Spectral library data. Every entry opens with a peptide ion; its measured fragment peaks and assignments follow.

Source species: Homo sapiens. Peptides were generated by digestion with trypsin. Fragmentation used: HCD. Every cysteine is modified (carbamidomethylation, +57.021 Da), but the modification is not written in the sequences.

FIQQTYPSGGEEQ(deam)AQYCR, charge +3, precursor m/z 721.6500
159.091 | 0.27
162.727 | 0.05
170.981 | 0.05
175.118 | 0.12 = y1
185.091 | 0.09 = int PS
185.127 | 0.08
186.123 | 0.06
187.071 | 0.06 = int GE
195.076 | 0.07
204.133 | 0.08
213.086 | 0.10
228.134 | 0.06
230.114 | 0.09 = int QT
233.164 | 0.30 = a2
237.124 | 0.06
240.098 | 0.11
241.079 | 0.08
242.148 | 0.07 = int IQ
248.161 | 0.07
251.101 | 0.06
261.157 | 0.10 = b2
274.102 | 0.09
314.132 | 0.07
318.123 | 0.07 = y2-NH3
323.135 | 0.07
335.150 | 0.31 = y2
341.145 | 0.12
399.212 | 0.07
428.177 | 0.28 = int PSGGE
457.751 | 0.55
472.272 | 0.34
496.242 | 0.11
498.210 | 0.73 = y3
507.242 | 0.06
539.261 | 0.10
555.654 | 0.08
557.219 | 0.30 = int PSGGEE
568.255 | 0.09
600.326 | 0.33
609.238 | 0.09 = y4-NH3
611.339 | 0.35
626.273 | 0.49 = y4
691.783 | 0.39 = y12^2
697.307 | 1.00 = y5
763.392 | 0.42 = b6-H2O
764.366 | 0.11 = b6-NH3
781.390 | 0.13 = b6
789.352 | 0.13
807.468 | 0.10
826.355 | 0.38 = y6
827.379 | 0.14
878.436 | 0.17 = b7
879.415 | 0.12
886.421 | 0.28
895.441 | 0.47
954.408 | 0.13
955.399 | 0.35 = y7
1285.530 | 0.12 = y11
1382.584 | 0.13 = y12
Probability correct: 0.99

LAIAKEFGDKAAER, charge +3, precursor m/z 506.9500
120.083 | 0.13 = imm. F
129.104 | 0.51
140.073 | 0.03
143.120 | 0.31
157.136 | 0.56 = a2
171.115 | 0.38
173.095 | 0.03
173.131 | 0.22
175.121 | 0.19 = y1
183.115 | 0.03
185.131 | 0.37 = b2
197.131 | 0.06
200.142 | 0.13
201.127 | 0.16
214.158 | 0.07
229.096 | 0.12
253.194 | 0.03
254.153 | 0.12
255.149 | 0.07
262.154 | 0.25
272.170 | 0.14
275.211 | 0.08
298.215 | 0.08 = b3
325.227 | 0.10
327.704 | 0.09
329.186 | 0.07 = int AKE
331.143 | 0.03
353.223 | 0.08
363.223 | 0.11
375.204 | 0.14 = y3
385.259 | 0.11
412.760 | 0.14
416.162 | 0.03
434.207 | 0.11
442.273 | 0.03 = int IAKE
446.243 | 0.29 = y4
446.302 | 0.03
447.734 | 0.03
469.260 | 0.03 = y13^3
472.294 | 1.00
498.316 | 0.03
498.819 | 0.10
502.747 | 0.03 = y9-H2O^2
511.753 | 0.03 = y9^2
571.363 | 0.30
574.336 | 0.23 = y5
575.804 | 0.19 = y10^2
581.276 | 0.19
611.323 | 0.37 = y11^2
638.297 | 0.37
659.419 | 0.09
667.864 | 0.18 = y12^2
672.413 | 0.82
682.397 | 0.03
703.384 | 0.16 = y13^2
725.443 | 0.07
743.452 | 0.31
746.385 | 0.18 = y7
772.502 | 0.11
776.404 | 0.07
785.370 | 0.09
893.461 | 0.28 = y8
1004.506 | 0.03 = y9-H2O
1022.501 | 0.23 = y9
Probability correct: 0.99